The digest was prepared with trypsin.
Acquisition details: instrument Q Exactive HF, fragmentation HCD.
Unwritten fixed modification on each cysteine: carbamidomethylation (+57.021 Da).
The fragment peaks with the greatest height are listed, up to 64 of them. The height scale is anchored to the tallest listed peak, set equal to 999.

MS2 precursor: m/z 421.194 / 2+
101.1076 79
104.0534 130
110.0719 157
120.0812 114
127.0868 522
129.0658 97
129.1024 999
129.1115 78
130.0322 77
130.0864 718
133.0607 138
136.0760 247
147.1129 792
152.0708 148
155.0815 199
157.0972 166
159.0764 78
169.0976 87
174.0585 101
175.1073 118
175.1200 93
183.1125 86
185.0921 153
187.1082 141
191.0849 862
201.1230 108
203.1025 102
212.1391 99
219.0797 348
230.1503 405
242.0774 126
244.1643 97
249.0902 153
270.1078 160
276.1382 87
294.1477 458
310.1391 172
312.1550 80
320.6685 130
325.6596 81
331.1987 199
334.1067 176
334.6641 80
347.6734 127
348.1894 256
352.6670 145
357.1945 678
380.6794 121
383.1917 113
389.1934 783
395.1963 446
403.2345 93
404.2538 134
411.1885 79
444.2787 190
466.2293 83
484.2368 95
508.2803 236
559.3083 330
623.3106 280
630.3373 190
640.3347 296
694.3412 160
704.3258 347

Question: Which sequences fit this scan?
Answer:
1. M[Oxidation]ADLTM[Oxidation]K (99%)

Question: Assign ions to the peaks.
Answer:
y1	147.1129
y2	294.1477
y3	395.1963
y4	508.2803
y5	623.3106
y5²⁺	312.1550
y6	694.3412
y6²⁺	347.6734
b2	219.0797
b3	334.1067
y1-H2O	129.1024
y1-NH3	130.0864
y2-CH4SO	230.1503
y2-H2O	276.1382
y3-CH4SO	331.1987
y4-CH4SO	444.2787
y5-CH4SO	559.3083
b2-CH4SO	155.0815
b3-CH4SO	270.1078
b4-CH4SO	383.1917
b5-CH4SO	484.2368
a2	191.0849
precursor-CH4SO²⁺	389.1934
Imm-K	101.1076
Imm-M	104.0534

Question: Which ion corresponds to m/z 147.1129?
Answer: What appears at m/z 147.1129 is y1, namely the last residue (K), charge 1+.

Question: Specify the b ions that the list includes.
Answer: b2 and b3.

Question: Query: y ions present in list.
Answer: y1, y2, y3, y4, y5 and y6.

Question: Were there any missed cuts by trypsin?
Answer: Missed sites: 0.